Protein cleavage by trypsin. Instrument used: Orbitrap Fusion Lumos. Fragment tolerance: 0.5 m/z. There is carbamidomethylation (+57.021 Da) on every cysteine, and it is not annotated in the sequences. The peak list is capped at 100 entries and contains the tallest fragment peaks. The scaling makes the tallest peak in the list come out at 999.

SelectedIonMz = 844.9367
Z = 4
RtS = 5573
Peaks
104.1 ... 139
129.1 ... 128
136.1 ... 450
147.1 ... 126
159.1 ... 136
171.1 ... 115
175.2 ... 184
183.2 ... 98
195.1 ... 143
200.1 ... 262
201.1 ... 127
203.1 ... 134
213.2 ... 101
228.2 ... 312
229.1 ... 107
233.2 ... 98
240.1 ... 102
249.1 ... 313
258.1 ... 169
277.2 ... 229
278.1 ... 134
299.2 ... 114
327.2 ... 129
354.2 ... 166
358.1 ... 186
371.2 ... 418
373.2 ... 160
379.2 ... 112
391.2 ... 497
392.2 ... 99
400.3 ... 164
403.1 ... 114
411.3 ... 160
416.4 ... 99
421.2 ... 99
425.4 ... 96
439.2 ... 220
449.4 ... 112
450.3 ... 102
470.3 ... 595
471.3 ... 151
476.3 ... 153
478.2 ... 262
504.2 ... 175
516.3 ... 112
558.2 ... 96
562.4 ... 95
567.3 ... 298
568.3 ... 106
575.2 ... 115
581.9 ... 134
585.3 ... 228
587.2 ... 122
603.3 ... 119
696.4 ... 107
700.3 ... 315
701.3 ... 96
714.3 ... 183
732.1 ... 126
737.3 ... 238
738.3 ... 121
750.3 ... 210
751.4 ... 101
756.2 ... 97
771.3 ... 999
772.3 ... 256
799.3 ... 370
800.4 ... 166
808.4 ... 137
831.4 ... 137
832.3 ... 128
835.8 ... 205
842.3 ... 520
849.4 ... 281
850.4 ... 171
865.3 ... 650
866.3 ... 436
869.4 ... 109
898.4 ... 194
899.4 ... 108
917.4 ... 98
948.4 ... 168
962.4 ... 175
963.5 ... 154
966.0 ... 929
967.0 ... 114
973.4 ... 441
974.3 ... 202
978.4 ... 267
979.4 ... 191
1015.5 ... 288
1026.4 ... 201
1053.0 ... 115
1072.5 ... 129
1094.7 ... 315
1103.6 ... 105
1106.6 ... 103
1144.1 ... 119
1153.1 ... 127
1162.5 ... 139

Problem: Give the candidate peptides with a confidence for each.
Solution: GHYTQLVVQPLGWYHDPLTVVMAGEDVPVR
Certainty: near certain, 99%

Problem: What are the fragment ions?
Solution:
m/z 104.1: immonium M
m/z 136.1: immonium Y
m/z 159.1: immonium W
m/z 175.2: y_1
m/z 195.1: b_2
m/z 358.1: b_3
m/z 371.2: y_3
m/z 400.3: b_7(2+)
m/z 470.3: y_4
m/z 471.3: y_4 iso1
m/z 562.4: b_10(2+)
m/z 567.3: y_5-H2O
m/z 585.3: y_5
m/z 587.2: b_5
m/z 700.3: b_6
m/z 701.3: b_6 iso1
m/z 714.3: y_6
m/z 771.3: y_7
m/z 772.3: y_7 iso1
m/z 799.3: b_7
m/z 800.4: b_7 iso1
m/z 842.3: y_8
m/z 898.4: b_8
m/z 899.4: b_8 iso1
m/z 973.4: y_9
m/z 974.3: y_9 iso1
m/z 1026.4: b_9
m/z 1053.0: b_18(2+)
m/z 1072.5: y_10
m/z 1094.7: b_19-H2O(2+)
m/z 1103.6: b_19(2+)
m/z 1106.6: b_10-NH3
m/z 1153.1: b_20(2+)